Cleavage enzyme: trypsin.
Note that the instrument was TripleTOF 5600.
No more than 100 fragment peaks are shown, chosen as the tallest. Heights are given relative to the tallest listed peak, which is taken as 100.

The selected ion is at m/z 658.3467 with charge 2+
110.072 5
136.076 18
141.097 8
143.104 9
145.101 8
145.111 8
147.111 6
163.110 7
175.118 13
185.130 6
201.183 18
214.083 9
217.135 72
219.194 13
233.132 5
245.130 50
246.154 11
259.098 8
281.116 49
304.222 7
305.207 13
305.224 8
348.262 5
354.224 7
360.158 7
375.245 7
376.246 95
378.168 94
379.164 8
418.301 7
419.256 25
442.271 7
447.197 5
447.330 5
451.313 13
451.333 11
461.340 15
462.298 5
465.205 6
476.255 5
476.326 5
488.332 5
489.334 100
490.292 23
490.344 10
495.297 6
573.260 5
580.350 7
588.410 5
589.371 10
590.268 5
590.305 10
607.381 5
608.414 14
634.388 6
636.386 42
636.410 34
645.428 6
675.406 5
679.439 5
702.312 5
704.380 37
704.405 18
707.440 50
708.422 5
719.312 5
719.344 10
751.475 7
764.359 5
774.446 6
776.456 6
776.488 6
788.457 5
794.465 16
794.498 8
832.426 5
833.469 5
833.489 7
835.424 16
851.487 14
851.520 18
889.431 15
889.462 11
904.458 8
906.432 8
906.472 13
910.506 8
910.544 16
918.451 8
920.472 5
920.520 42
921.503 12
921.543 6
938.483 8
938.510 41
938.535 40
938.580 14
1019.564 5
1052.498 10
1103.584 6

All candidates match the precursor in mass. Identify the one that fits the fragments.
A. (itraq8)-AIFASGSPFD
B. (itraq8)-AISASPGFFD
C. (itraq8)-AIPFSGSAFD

(itraq8)-AIFASGSPFD, listed as A. Match counts for b and y ions: 10 for A, 3 for B and 3 for C.

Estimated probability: 99%
Ions assigned: 281.116 (y2), 360.158 (y3-H2O), 376.246 (b1), 378.168 (y3), 461.340 (a2), 465.205 (y4), 489.334 (b2), 608.414 (a3), 636.410 (b3), 707.440 (b4), 776.456 (b5-H2O), 794.465 (b5), 833.489 (b6-H2O), 851.487 (b6), 920.520 (b7-H2O), 938.535 (b7)